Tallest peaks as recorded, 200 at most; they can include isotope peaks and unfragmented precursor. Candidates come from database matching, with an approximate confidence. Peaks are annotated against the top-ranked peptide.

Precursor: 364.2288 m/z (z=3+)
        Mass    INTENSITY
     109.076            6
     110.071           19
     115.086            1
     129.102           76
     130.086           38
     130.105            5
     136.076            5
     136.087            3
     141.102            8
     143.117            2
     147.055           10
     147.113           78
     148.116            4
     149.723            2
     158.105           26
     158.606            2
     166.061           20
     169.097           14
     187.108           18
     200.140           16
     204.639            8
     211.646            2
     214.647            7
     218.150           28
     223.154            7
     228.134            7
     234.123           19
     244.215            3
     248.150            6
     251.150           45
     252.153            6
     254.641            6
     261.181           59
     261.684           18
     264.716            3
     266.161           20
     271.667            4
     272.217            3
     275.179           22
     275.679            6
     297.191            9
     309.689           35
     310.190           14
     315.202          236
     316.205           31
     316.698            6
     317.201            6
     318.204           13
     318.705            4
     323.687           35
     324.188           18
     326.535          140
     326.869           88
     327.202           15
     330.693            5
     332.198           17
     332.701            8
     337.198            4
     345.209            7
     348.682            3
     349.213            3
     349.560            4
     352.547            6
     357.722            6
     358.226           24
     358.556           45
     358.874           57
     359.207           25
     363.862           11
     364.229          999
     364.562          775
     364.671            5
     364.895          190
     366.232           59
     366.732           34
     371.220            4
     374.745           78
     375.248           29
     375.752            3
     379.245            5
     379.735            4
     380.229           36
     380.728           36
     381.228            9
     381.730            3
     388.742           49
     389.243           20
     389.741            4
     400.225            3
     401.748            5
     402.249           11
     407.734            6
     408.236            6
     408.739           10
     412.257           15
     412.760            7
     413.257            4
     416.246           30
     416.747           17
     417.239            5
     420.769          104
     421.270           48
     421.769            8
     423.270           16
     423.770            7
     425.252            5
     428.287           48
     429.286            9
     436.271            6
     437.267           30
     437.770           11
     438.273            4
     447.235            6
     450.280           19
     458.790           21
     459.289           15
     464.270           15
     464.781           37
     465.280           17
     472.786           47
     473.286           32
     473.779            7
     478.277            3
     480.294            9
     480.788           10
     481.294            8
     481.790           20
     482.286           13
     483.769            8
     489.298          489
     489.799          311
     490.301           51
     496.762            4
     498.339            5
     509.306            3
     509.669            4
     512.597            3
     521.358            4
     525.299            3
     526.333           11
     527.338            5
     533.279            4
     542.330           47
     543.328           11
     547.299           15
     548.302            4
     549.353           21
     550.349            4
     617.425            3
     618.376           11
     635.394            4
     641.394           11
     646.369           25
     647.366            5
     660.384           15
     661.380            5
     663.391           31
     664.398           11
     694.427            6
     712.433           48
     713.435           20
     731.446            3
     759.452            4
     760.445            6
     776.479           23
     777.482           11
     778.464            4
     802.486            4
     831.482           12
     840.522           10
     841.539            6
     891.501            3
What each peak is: y_1 147.113; y_2 218.150; y_3 315.202; y_3^2 158.105; y_4 428.287; y_4^2 214.647; y_5 542.330; y_5^2 271.667; y_6 641.394; y_7 712.433; y_8 840.522; y_8^2 420.769; y_9^2 489.298; y_9^3 326.535; b_2 251.150; b_3 379.245; b_4 450.280; b_5 549.353; b_5^2 275.179; b_6 663.391; b_6^2 332.198; b_7 776.479; b_7^2 388.742; b_8^2 437.267; b_9^2 472.786; y_1-18 129.102; y_1-17 130.086; y_2-18 200.140; y_3-18 297.191; y_5-17 525.299; y_8-17^2 412.257; y_9-17^2 480.788; b_6-17 646.369; b_6-17^2 323.687; b_7-17 759.452; b_7-18^2 379.735; b_7-17^2 380.229; b_9-17^2 464.270; a_2 223.154; a_5 521.358; a_6 635.394; precursor-18^3 358.226; precursor-17^3 358.556; precursor^3 364.229; PA-28 internal 141.102; PA internal 169.097; NL internal 228.134; HK internal 266.161; VNL internal 327.202; HKA internal 337.198; imm H 110.071; y_1-18 M+1 130.105; y_1 M+1 148.116; y_3^2 M+1 158.606; b_2 M+1 252.153; b_5^2 M+1 275.679; y_3 M+1 316.205; b_6-17^2 M+1 324.188; y_9^3 M+1 326.869; b_6^2 M+1 332.701; precursor^3 M+1 364.562; precursor^3 M+2 364.895; b_7-17^2 M+1 380.728; b_7-17^2 M+2 381.228; b_7-17^2 M+3 381.730; b_7^2 M+1 389.243; b_7^2 M+2 389.741; y_8-17^2 M+1 412.760; y_8^2 M+1 421.270; y_8^2 M+2 421.769; y_4 M+1 429.286; b_8^2 M+1 437.770; b_8^2 M+2 438.273; b_9^2 M+1 473.286; y_9-17^2 M+1 481.294; y_9^2 M+1 489.799; y_9^2 M+2 490.301; b_6 M+1 664.398; y_7 M+1 713.435; b_7 M+1 777.482
Peptide matches:
#1 IHKAVNLPAK | 0.99
Chemical formula: C50H87N15O12
Monoisotopic mass: 1089.6659 Da
Precursor error: -1.2 ppm
Backbone bonds with an ion: 9 of 9
Neutral mass: 1089.665 Da

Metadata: The sample: run type: standard. Acquired with HCD fragmentation. Source: synthetic peptides.